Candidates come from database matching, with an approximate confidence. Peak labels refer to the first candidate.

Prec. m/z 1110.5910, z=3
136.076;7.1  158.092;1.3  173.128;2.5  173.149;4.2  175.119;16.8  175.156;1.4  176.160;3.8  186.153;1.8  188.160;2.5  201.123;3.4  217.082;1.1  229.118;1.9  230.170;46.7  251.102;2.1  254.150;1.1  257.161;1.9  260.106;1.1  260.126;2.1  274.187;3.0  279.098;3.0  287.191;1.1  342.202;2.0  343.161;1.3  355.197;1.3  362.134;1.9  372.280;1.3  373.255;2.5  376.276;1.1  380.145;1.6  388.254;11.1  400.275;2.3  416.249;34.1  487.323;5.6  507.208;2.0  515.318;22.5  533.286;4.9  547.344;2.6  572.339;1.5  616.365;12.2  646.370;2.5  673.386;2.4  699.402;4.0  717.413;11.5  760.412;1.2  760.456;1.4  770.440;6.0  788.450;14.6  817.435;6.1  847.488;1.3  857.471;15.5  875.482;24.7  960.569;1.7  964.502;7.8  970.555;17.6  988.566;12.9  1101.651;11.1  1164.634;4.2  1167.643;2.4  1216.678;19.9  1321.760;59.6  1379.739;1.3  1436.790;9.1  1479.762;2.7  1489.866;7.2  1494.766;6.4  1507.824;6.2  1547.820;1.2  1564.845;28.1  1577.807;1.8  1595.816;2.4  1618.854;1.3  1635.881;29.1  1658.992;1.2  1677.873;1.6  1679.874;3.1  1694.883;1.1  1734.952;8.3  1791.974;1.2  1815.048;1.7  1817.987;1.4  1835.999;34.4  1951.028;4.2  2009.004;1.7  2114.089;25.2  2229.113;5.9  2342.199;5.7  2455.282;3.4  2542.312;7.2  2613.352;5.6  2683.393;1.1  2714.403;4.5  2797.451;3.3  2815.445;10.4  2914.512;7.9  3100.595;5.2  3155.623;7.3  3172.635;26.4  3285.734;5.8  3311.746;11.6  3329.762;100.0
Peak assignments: 175.119 = y1 +R, 274.187 = y2 +V, 373.255 = y3 +V, 533.286 = y4 +C(cam), 646.370 = y5 +I, 760.412 = y6 +N, 817.435 = y7 +G, 964.502 = y8 +F, 1321.760 = y9 +K(tmt), 1436.790 = y10 +D, 1507.824 = y11 +A, 1564.845 = y12 +G, 1635.881 = y13 +A, 1734.952 = y14 +V, 1835.999 = y15 +T, 1951.028 = y16 +D, 2114.089 = y17 +Y, 2229.113 = y18 +D, 2342.199 = y19 +L, 2455.282 = y20 +L, 2542.312 = y21 +S, 2613.352 = y22 +A, 2714.403 = y23 +T, 2815.445 = y24 +T, 2914.512 = y25 +V, 416.249 = b1 +(tmt)-W, 515.318 = b2 +V, 616.365 = b3 +T, 717.413 = b4 +T, 788.450 = b5 +A, 875.482 = b6 +S, 988.566 = b7 +L, 1101.651 = b8 +L, 1216.678 = b9 +D, 1379.739 = b10 +Y, 1494.766 = b11 +D, 1595.816 = b12 +T, 1694.883 = b13 +V, 2009.004 = b17, 3155.623 = b25, 158.092 = y1-NH3, 257.161 = y2-NH3, 1547.820 = y12-NH3, 1618.854 = y13-NH3, 1817.987 = y15-H2O, 699.402 = b4-H2O, 770.440 = b5-H2O, 857.471 = b6-H2O, 970.555 = b7-H2O, 1577.807 = b12-H2O, 388.254 = a1, 487.323 = a2, 760.456 = a5, 847.488 = a6, 960.569 = a7, 3329.762 = p, 173.128 = int. VT-CO, 201.123 = int. VT, 217.082 = int. DT, 229.118 = int. LD, 251.102 = int. DY-CO, 260.106 = int. C(cam)V, 279.098 = int. DY, 342.202 = int. LLD, 362.134 = int. YDT-H2O, 380.145 = int. YDT, 507.208 = int. LDYD, 136.076 = Imm-Y, 230.170 = cleaved tag
Suggested sequence: (tmt)-WVTTASLLDYDTVAGADK(tmt)FGNIC(cam)VVR 99%
Mods: a TMT 6/10/11-plex tag on the N-terminus, a TMT 6/10/11-plex tag on K18 and carbamidomethylation on C23; Share of listed intensity explained: 87%; Cleavages seen: 25 of 25; Protein match: Splicing factor 3B subunit 3 (SF3B3, Q15393); Residues: 1032-1057; Taxon: Homo sapiens; Observed mass: 3328.751 Da; Stretches of unproven order: none

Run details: Material from Homo sapiens was analysed. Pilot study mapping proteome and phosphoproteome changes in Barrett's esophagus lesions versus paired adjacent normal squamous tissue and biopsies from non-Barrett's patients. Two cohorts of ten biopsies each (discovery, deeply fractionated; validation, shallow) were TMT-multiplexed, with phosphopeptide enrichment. Sample conditions: material: esophageal biopsy; multiplexed: Barrett's esophagus, paired adjacent normal and non-Barrett's control biopsies. The proteins had been digested by trypsin. The peptides were measured on Q Exactive HF-X. Fragments with a clear isotope pattern were recalculated as singly charged ions.